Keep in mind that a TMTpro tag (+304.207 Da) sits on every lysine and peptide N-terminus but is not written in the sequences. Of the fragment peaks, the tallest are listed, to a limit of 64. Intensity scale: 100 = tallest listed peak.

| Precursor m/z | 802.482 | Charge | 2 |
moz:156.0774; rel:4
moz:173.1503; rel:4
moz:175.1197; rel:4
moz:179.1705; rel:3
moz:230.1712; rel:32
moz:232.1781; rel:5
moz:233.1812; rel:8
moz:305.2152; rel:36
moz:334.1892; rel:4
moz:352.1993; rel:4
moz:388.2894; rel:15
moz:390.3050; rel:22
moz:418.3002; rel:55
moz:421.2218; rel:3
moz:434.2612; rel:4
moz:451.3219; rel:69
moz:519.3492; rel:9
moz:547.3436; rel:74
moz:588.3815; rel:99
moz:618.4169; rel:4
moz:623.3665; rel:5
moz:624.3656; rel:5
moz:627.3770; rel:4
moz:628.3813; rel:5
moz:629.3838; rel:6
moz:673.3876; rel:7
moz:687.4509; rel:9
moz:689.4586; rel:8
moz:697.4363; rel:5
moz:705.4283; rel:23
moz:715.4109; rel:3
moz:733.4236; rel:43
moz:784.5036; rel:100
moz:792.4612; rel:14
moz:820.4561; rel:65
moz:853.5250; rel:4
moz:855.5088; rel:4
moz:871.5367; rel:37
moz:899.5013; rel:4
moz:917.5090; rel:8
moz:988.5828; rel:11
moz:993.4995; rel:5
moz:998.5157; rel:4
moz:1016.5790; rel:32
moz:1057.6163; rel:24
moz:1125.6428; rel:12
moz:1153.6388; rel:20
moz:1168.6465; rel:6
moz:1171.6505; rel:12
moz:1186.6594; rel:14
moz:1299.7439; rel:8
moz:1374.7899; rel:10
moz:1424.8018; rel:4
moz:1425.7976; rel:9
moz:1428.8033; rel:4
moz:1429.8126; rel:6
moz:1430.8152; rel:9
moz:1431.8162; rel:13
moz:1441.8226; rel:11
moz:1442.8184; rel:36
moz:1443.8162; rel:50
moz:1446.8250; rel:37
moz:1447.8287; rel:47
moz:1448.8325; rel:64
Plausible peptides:
1. LEWSPVHK - very strong
Theoretical neutral mass: 1602.9379 Da
Share of listed intensity explained: 63%
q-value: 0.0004
Precursor neutral mass: 1602.949 Da
Residues the ladder does not order: none
Annotated peaks: 305.2152: cleaved tag | 334.1892: PVH internal | 390.3050: a1 | 418.3002: b1 | 421.2218: SPVH internal | 451.3219: y1 | 519.3492: a2 | 547.3436: b2 | 588.3815: y2 | 687.4509: y3 | 705.4283: a3 | 715.4109: b3-H2O | 733.4236: b3 | 784.5036: y4 | 792.4612: a4 | 820.4561: b4 | 853.5250: y5-H2O | 871.5367: y5 | 899.5013: b5-H2O | 917.5090: b5 | 988.5828: a6 | 1016.5790: b6 | 1057.6163: y6 | 1125.6428: a7 | 1153.6388: b7 | 1168.6465: y7-H2O | 1186.6594: y7

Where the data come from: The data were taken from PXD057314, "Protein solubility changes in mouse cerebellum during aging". Source species: Mus musculus. The proteins had been digested by trypsin. Run on Orbitrap Exploris 480, fragmented with HCD.